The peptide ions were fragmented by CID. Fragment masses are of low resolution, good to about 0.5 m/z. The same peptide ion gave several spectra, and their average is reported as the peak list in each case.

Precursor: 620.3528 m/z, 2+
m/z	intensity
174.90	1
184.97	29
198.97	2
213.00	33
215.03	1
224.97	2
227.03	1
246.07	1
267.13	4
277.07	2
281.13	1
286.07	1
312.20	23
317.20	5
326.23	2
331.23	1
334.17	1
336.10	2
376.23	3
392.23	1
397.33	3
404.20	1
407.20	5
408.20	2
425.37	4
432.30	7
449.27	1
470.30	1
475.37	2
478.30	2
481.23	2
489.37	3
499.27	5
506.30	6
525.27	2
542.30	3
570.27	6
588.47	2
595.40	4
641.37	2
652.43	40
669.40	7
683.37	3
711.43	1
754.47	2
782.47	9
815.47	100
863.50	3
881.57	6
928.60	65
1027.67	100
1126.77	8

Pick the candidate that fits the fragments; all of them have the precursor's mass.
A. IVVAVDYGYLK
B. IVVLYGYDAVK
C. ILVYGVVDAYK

(B)
Matched b and y ion counts: 5 for A, 15 for B and 6 for C.

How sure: 0.99
Ions assigned: 184.97 (a2) | 213.00 (b2) | 312.20 (b3) | 317.20 (y3) | 397.33 (a4) | 407.20 (b4-H2O) | 425.37 (b4) | 432.30 (y4) | 588.47 (b5) | 595.40 (y5) | 652.43 (y6) | 815.47 (y7) | 928.60 (y8) | 1027.67 (y9) | 1126.77 (y10)